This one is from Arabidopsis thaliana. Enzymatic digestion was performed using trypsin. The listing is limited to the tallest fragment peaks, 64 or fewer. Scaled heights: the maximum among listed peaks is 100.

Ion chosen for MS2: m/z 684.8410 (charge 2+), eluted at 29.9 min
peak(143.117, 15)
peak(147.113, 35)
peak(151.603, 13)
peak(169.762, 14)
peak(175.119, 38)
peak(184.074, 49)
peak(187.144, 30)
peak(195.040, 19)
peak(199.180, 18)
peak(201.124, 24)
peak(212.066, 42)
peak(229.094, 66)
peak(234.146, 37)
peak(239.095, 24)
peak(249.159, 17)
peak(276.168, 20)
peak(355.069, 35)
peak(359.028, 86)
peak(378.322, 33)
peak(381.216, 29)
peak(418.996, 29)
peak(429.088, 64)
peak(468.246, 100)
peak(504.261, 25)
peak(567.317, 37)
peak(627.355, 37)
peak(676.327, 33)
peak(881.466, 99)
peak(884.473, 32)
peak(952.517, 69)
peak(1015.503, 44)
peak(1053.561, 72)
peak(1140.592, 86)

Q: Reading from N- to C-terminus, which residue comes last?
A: Lysine, K.

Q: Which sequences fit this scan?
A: NNSTASNLVSFSK
Confidence: almost certain
Other contenders: nothing close

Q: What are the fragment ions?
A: 147.11 = y1+ | 234.15 = y2+ | 381.22 = y3+ | 468.25 = y4+ | 567.32 = y5+ | 881.47 = y8+ | 952.52 = y9+ | 1053.56 = y10+ | 1140.59 = y11+ | 229.09 = b2+ | 212.07 = b2-NH3+ | 676.33 = precursor-NH3++

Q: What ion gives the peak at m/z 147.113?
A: For m/z 147.113, the assignment is y1+: the last residue (K), charge 1+.

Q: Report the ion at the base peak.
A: The ion at m/z 468.246 is y4+, corresponding to the last 4 residues (SFSK), charge 1+.

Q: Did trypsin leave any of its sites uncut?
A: None present.